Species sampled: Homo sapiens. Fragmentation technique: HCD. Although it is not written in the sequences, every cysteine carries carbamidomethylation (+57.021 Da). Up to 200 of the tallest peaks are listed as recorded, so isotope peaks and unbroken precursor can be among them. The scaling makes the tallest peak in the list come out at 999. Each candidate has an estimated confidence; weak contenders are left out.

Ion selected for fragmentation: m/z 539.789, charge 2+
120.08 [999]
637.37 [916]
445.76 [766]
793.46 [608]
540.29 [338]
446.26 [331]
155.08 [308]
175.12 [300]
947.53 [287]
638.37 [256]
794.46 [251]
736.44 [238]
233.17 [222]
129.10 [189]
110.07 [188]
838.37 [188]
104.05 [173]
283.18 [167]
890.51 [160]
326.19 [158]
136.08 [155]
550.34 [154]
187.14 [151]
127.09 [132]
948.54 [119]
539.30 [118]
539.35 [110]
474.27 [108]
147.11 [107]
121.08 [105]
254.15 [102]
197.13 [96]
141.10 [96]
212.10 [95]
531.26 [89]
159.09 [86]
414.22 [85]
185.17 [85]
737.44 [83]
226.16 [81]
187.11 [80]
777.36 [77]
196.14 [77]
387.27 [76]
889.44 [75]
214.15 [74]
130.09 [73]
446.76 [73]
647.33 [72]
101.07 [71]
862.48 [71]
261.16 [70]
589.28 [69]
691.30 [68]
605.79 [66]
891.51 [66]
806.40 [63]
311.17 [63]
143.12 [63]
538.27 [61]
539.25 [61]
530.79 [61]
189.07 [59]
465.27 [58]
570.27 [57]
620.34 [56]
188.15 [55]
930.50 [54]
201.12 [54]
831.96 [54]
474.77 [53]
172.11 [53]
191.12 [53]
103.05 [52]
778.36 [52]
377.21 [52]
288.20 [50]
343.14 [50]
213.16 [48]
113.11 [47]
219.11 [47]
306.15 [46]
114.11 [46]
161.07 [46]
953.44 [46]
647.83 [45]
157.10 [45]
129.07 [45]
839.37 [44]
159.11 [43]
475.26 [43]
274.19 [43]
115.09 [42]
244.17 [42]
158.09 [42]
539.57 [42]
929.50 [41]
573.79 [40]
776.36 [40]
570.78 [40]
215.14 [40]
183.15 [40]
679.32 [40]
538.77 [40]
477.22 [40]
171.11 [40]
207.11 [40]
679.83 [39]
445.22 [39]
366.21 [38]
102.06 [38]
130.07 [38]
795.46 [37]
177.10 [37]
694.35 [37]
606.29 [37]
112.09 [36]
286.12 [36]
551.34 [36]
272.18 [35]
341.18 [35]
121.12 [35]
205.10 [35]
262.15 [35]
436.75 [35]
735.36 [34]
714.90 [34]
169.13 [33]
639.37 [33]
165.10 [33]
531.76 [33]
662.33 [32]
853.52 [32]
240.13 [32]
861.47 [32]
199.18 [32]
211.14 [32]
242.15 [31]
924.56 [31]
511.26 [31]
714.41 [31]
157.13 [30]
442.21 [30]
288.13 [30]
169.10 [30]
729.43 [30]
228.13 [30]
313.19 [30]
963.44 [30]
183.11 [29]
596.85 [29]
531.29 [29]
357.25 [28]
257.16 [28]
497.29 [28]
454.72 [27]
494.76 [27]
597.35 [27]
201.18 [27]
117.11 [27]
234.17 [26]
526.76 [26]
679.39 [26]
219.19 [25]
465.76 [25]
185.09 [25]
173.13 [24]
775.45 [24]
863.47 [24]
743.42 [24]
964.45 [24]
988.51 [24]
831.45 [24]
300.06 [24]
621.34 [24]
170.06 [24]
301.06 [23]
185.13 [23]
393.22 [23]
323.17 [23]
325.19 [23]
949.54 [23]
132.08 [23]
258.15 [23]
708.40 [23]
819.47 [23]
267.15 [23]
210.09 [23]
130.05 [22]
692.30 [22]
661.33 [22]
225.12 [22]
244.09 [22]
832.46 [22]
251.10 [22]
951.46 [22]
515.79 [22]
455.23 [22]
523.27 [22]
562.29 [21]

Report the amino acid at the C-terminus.
Arginine (R)

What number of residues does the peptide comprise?
The peptide is 10 residues long.

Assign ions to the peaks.
y1 (175.12), y2 (274.19), y3 (387.27), y4 (550.34), y5 (637.37), y6 (736.44), y7 (793.46), y8 (890.51), y8 2+ (445.76), y9 (947.53), y9 2+ (474.27), b2 (189.07), b3 (286.12), b4 (343.14), b5 (442.21), y1-NH3 (158.09), y2-NH3 (257.16), y5-NH3 (620.34), y7-H2O (775.45), y8-H2O 2+ (436.75), y9-NH3 (930.50), y9-H2O 2+ (465.27), a2 (161.07), a5 (414.22), precursor-H2O 2+ (530.79), internal GP-CO (127.09), internal GV-CO (129.10), internal GP (155.08), internal GV (157.10), internal VS-CO (159.11), internal VS-H2O (169.10), internal LV-CO (185.17), internal VS (187.11), internal GPG (212.10), internal LV (213.16), internal SY (251.10), internal PGV (254.15), internal GPGV (311.17), internal PGVS (341.18), immonium M (104.05), immonium R-NH3 (112.09), immonium Y (136.08), y8 2+ M+1 (446.26), y8 2+ M+2 (446.76), y9-H2O 2+ M+1 (465.76), y9 2+ M+1 (474.77), precursor-H2O 2+ M+1 (531.29), y4 M+1 (551.34), y5 M+1 (638.37), y5 M+2 (639.37), y6 M+1 (737.44), y7 M+1 (794.46), y7 M+2 (795.46), y8 M+1 (891.51), y9 M+1 (948.54), y9 M+2 (949.54)

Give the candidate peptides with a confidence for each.
MGPGVSYLVR, probability 99%

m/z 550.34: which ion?
mz=550.34; ion=y4; description=the last 4 residues (YLVR), charge 1+

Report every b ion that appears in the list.
b2, b3, b4 and b5.

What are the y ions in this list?
y1, y2, y3, y4, y5, y6, y7, y8 and y9.

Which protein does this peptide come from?
SHC-transforming protein 1 (SHC1, P29353), residues 156 to 165.